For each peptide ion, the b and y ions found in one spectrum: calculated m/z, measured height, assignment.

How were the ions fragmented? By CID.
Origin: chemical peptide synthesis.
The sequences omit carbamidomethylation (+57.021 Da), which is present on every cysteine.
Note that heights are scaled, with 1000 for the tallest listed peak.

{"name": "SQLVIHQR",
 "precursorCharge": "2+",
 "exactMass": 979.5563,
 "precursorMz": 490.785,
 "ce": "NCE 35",
 "peak_mz": [175.119,216.098,277.164,303.178,326.698,329.182,383.240,428.250,440.236,447.269,541.334,553.320,652.389,678.393,765.473,806.452],
 "intensity": [451,647,59,353,59,647,529,314,804,373,118,1000,863,216,706,412],
 "label": ["y1","b2","y4++","y2","y5++","b3","y6++","b4","y3","y7++","b5","y4","y5","b6","y6","b7"]}

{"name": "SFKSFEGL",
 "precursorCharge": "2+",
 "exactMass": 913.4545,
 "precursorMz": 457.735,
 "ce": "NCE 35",
 "peak_mz": [132.102,189.123,235.108,318.166,363.203,363.676,392.187,414.219,450.235,465.234,552.266,597.303,680.361,726.346,783.367,827.430],
 "intensity": [20,250,310,60,90,50,60,40,20,10,170,80,1000,480,220,10],
 "label": ["y1","y2","b2","y3","b3","b6++","b7++","y7++","b4","y4","y5","b5","y6","b6","b7","y7"]}

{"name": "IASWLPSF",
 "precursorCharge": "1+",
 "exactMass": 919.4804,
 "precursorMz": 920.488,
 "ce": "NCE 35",
 "peak_mz": [272.160,350.171,458.240,463.255,571.324,649.334,668.377,736.366,755.409,807.404],
 "intensity": [30,290,600,170,1000,30,40,30,80,20],
 "label": ["b3","y3","b4","y4","b5","y5","b6","y6","b7","y7"]}

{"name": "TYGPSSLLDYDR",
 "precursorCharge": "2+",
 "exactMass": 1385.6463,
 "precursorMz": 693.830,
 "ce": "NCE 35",
 "peak_mz": [265.118,290.146,322.140,397.706,419.193,441.222,453.209,484.738,506.225,533.264,561.775,568.236,593.257,643.307,681.320,706.341,794.404,819.425,881.436,934.452,968.468,1065.521,1097.515,1122.543,1212.542],
 "intensity": [60,30,60,30,30,30,140,30,20,220,1000,190,270,120,370,30,180,50,120,70,70,200,110,650,80],
 "label": ["b2","y2","b3","y6++","b4","y7++","y3","y8++","b5","y9++","y10++","y4","b6","y11++","y5","b7","y6","b8","y7","b9","y8","y9","b10","y10","b11"]}

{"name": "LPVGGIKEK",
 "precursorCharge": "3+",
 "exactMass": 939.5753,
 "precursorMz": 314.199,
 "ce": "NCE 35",
 "peak_mz": [211.144,365.727,414.253,631.377],
 "intensity": [20,120,1000,10],
 "label": ["b2","y7++","y8++","y6"]}

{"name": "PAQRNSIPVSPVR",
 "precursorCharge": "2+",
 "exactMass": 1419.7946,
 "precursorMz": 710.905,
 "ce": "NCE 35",
 "peak_mz": [274.187,297.156,327.700,371.240,384.242,432.738,453.257,458.272,482.272,484.780,557.341,562.830,567.300,574.315,623.849,626.860,654.332,662.378,767.477,854.509,864.469,963.537,968.552,1050.569,1147.622,1246.690],
 "intensity": [20,40,10,100,20,10,120,120,30,20,50,80,100,30,40,150,1000,230,630,220,60,250,460,250,20,310],
 "label": ["y2","b3","y6++","y3","y7++","b8++","b4","y4","b9++","y9++","y5","y10++","b5","b11++","b12++","y11++","b6","y12++","y7","y8","b8","b9","y9","b10","b11","b12"]}

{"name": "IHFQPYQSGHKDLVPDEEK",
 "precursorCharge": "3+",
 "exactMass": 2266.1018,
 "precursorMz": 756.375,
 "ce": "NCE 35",
 "peak_mz": [251.150,276.155,398.219,405.198,526.277,536.780,605.309,617.278,633.820,662.333,677.336,716.346,719.847,741.365,776.389,825.923,829.430,871.423,914.452,931.963,935.453,944.457,996.484,1001.484,1008.987,1061.005,1072.552],
 "intensity": [70,10,70,20,40,10,10,110,20,30,20,40,100,50,20,90,20,340,10,60,80,50,80,10,1000,20,10],
 "label": ["b2","y2","b3","y3","b4","y9++","y10++","y5","y11++","b11++","y12++","y6","b12++","y13++","b13++","b14++","y7","y15++","b7","b16++","y16++","y8","b17++","b8","y17++","b18++","y9"]}

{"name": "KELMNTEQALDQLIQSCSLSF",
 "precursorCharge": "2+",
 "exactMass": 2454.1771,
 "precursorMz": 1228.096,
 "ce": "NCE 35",
 "peak_mz": [371.229,453.234,502.269,613.265,616.312,700.297,701.338,717.360,757.880,828.356,846.403,878.451,921.967,941.440,974.461,1001.982,1045.498,1054.524,1102.040,1145.556,1158.582,1182.582,1273.609,1297.609,1401.668,1410.693,1481.730,1514.752,1609.789,1627.836,1738.832,1755.895,1839.879,1842.927,1953.922],
 "intensity": [20,10,50,60,30,150,40,50,10,380,140,30,70,220,240,40,490,150,200,190,740,210,430,130,320,100,120,540,140,1000,80,490,40,110,40],
 "label": ["b3","y4","b4","y5","b5","y6","b12++","b6","b13++","y7","b7","b15++","b16++","y8","b8","b17++","b9","y9","b19++","b20++","b10","y10","b11","y11","b12","y12","y13","b13","y14","b14","y15","b15","y16","b16","y17"]}

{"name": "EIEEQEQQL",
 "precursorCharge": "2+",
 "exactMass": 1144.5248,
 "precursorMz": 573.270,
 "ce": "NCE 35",
 "peak_mz": [243.134,260.160,372.177,388.219,501.219,517.262,629.278,645.320,758.320,774.363,886.379,903.405,1014.437,1016.490],
 "intensity": [260,260,200,220,320,1000,420,140,340,180,380,40,320,120],
 "label": ["b2","y2","b3","y3","b4","y4","b5","y5","b6","y6","b7","y7","b8","y8"]}

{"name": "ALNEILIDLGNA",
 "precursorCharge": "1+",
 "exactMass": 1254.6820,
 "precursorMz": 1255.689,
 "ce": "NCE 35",
 "peak_mz": [541.298,602.314,654.382,715.398,767.466,828.483,882.493,957.525,995.577,1052.599,1071.568,1166.642,1184.652],
 "intensity": [50,50,230,80,440,20,480,20,1000,520,20,510,10],
 "label": ["b5","y6","b6","y7","b7","y8","b8","y9","b9","b10","y10","b11","y11"]}